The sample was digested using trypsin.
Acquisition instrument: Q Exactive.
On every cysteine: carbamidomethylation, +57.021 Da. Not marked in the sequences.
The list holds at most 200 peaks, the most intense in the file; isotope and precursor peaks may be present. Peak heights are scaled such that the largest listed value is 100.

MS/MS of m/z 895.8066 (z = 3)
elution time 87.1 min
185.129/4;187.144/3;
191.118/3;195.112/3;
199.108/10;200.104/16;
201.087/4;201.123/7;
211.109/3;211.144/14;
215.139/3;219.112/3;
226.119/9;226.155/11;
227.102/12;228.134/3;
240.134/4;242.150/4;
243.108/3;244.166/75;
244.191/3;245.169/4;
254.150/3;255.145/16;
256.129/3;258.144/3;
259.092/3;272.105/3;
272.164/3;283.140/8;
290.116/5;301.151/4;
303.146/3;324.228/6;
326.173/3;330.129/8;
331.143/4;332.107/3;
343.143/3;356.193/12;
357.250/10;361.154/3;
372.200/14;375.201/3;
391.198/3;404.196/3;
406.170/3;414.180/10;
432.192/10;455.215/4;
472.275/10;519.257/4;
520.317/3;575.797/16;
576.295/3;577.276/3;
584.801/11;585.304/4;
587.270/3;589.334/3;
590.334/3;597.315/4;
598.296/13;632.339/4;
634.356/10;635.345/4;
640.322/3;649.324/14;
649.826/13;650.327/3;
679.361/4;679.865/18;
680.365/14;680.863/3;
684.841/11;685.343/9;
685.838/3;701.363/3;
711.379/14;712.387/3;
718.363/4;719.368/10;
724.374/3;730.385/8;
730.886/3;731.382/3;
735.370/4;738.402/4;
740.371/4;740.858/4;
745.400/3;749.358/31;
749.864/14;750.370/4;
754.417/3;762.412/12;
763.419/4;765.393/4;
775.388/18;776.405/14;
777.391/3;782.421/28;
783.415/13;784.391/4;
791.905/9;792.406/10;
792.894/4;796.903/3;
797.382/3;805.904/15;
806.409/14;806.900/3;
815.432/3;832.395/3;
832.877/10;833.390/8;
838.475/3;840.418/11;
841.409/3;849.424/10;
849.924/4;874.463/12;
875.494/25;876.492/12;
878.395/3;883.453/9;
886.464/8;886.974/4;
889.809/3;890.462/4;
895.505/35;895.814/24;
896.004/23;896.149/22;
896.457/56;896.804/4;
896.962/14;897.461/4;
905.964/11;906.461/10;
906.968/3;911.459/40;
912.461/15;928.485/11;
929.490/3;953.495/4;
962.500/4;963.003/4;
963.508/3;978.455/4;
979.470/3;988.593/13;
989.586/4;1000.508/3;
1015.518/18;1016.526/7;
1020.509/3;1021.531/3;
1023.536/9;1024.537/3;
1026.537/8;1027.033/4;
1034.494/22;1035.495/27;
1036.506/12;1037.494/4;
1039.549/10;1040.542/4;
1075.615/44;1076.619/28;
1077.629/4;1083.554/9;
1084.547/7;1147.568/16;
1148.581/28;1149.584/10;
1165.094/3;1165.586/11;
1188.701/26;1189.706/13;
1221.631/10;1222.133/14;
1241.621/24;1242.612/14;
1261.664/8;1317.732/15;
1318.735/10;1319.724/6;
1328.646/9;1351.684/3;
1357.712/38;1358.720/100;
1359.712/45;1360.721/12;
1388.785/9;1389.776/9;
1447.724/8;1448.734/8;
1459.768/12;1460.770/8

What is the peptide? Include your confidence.
  TGGRPELAEKEEAEISILQNYLPK	confident, 99%

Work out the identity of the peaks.
internal-LA (185.129); internal-PE-CO (199.108); internal-AE (201.087); internal-IS (201.123); internal-LP (211.144); y2-H2O (226.155); internal-PE (227.102); internal-EK-H2O (240.134); internal-LQ (242.150); internal-QN (243.108); y2 (244.166); y2 M+1 (245.169); internal-EK (258.144); internal-EE (259.092); internal-EEA (330.129); b7^2 (356.193); y3 (357.250); b4 (372.200); internal-NYL (391.198); internal-QNY (406.170); internal-LQNY (519.257); y4 (520.317); b11-H2O^2 (575.797); b11-H2O^2 M+1 (576.295); b11^2 (584.801); b11^2 M+1 (585.304); b6 (598.296); y5 (634.356); b12-H2O^2 (640.322); b12^2 (649.324); b12^2 M+1 (649.826); b12^2 M+2 (650.327); b13^2 (684.841); b13^2 M+1 (685.343); b7 (711.379); b7 M+1 (712.387); b14-NH3^2 (740.858); b14^2 (749.358); b14^2 M+1 (749.864); b14^2 M+2 (750.370); a8 (754.417); y6 (762.412); y6 M+1 (763.419); b8-NH3 (765.393); b8 (782.421); b15-H2O^2 (796.903); b15^2 (805.904); b15^2 M+1 (806.409); y14-NH3^2 (815.432); b16-H2O^2 (840.418); b16^2 (849.424); b16^2 M+1 (849.924); y7 (875.494); y7 M+1 (876.492); p-H2O^3 (889.809); p^3 (895.814); p^3 M+1 (896.149); b17^2 (905.964); b17^2 M+1 (906.461); b17^2 M+2 (906.968); b9 (911.459); b9 M+1 (912.461); b18-H2O^2 (953.495); b18^2 (962.500); b18^2 M+1 (963.003); b18^2 M+2 (963.508); y8 (988.593); b19^2 (1026.537); b19^2 M+1 (1027.033); b10 (1039.549); y9 (1075.615); y9 M+1 (1076.619); y9 M+2 (1077.629); b20^2 (1083.554); b21^2 (1165.094); y10 (1188.701); y10 M+1 (1189.706); b22^2 (1221.631); b22^2 M+1 (1222.133); y11 (1317.732); y11 M+1 (1318.735); y12 (1388.785)
Likely co-fragmented peptide: AAGMTPIICVGETLAER, charge 2, m/z 894.95; its peaks: b3 (200.104); b4 (331.143); y3 (375.201); b5 (432.192); y5 (589.334); y8 (874.463); y9 (1034.494); y12 (1357.712)